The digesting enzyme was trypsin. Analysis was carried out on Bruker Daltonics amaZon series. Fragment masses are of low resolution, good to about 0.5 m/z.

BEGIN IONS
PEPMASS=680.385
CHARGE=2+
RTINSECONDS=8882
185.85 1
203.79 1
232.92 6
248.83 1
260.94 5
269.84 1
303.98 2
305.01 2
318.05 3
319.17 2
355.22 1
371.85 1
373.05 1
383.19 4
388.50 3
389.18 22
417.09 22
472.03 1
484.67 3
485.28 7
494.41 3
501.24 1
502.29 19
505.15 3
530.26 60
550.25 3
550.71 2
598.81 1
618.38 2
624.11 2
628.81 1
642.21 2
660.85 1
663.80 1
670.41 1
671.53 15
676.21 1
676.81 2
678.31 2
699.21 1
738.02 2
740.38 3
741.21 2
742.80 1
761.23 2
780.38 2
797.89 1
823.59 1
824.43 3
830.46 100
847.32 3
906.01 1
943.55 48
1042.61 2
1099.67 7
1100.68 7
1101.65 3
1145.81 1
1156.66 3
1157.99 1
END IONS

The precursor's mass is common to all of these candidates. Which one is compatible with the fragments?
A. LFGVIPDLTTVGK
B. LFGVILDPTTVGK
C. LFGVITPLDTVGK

Answer: A

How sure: confident, 99%
Peak labels: {"232.92": "a2", "260.94": "b2", "318.05": "b3", "389.18": "a4", "417.09": "b4", "502.29": "a5", "505.15": "y5", "530.26": "b5", "550.25": "y11 2+", "618.38": "y6", "671.53": "precursor-H2O 2+", "830.46": "y8", "943.55": "y9", "1099.67": "y11", "1156.66": "b11"}